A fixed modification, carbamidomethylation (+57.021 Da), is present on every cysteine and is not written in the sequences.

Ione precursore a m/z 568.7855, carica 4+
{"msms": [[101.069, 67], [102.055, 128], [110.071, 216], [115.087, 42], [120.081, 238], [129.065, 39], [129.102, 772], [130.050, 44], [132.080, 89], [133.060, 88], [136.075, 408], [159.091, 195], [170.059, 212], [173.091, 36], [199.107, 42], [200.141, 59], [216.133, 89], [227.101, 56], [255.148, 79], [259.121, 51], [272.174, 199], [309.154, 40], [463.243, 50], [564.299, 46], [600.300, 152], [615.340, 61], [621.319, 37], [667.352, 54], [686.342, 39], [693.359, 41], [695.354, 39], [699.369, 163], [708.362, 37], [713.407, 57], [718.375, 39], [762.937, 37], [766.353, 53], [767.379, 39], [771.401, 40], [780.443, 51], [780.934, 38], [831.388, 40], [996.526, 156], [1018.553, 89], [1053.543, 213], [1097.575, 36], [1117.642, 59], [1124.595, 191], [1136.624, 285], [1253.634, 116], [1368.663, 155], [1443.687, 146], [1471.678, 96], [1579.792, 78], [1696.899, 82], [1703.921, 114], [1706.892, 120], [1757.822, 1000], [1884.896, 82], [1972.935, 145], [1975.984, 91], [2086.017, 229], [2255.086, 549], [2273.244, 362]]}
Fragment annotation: {"101.069": "internal AG-CO", "102.055": "Imm-E", "110.071": "Imm-H", "129.065": "internal AG", "136.075": "Imm-Y", "159.091": "Imm-W", "199.107": "internal PE-CO", "216.133": "internal SK", "227.101": "internal PE", "272.174": "a(2)", "463.243": "y(3)", "600.300": "y(4)", "699.369": "y(5)", "996.526": "y(8)", "1124.595": "y(10)", "1253.634": "y(11)", "1368.663": "y(12)", "1757.822": "y(15)", "1972.935": "y(17)", "2086.017": "y(18)"}
Best hit: WISKPEYDEAGPSIVHRKC (confidence 99%)
PTMs: only the fixed ones; Chemical formula: C101H154N28O30S; Calculated monoisotopic mass: 2271.1106 Da; Mass error: +1.0 ppm; Share of listed intensity explained: 44%; Bonds covered: 10 of 18; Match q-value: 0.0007; Protein: Actin, gamma-enteric smooth muscle (Actg2, P63268); Position in protein: 357-375; Species: Mus musculus

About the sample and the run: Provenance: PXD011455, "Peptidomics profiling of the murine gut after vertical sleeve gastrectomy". Species: Mus musculus. Sample details: extract: 80% acetonitrile supernatant, HLB solid phase extraction, reduced and alkylated peptides. A protease was not used on the sample before the peptides were measured. Instrument: Q Exactive.